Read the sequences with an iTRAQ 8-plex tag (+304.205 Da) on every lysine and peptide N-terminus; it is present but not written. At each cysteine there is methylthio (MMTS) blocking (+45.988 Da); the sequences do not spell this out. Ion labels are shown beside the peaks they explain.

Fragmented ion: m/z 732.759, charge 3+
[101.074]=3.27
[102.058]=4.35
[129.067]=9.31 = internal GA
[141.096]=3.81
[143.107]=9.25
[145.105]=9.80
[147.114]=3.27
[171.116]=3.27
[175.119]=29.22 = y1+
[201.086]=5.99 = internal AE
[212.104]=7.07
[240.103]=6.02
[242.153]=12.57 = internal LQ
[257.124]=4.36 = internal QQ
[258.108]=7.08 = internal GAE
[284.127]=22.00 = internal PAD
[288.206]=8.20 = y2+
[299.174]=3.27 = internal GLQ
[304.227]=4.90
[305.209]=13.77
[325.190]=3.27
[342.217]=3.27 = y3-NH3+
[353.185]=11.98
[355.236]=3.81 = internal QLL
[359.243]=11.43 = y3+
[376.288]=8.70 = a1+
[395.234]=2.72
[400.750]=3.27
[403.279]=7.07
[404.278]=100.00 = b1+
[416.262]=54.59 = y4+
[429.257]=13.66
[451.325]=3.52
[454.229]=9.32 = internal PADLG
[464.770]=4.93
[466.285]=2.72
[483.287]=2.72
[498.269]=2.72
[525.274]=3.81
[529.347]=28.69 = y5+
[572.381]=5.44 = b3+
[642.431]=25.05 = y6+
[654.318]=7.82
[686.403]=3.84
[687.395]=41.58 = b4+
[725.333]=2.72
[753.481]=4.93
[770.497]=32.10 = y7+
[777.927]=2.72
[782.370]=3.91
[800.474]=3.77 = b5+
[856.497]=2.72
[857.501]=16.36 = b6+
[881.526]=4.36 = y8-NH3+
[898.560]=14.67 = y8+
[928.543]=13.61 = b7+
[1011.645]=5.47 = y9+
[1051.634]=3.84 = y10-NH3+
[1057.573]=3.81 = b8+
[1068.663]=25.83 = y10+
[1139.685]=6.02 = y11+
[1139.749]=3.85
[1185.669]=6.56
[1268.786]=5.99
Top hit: VPADLGAEAGLQQLLGALR
Probability correct: 99%
Formula: C90[13C]7H166N27[15N]O29
Calculated monoisotopic mass: 2195.2581 Da
Bonds covered: 17 of 18
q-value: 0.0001
Organism: Homo sapiens
Observed mass: 2195.255 Da
Residues the ladder does not order: P2-A3

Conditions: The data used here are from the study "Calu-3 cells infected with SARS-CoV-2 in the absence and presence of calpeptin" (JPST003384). Material from Homo sapiens was analysed. Recorded for this sample: strain: Calu-3; material: cells. Digestion protease: trypsin. Mass spectrometer used: TripleTOF 5600.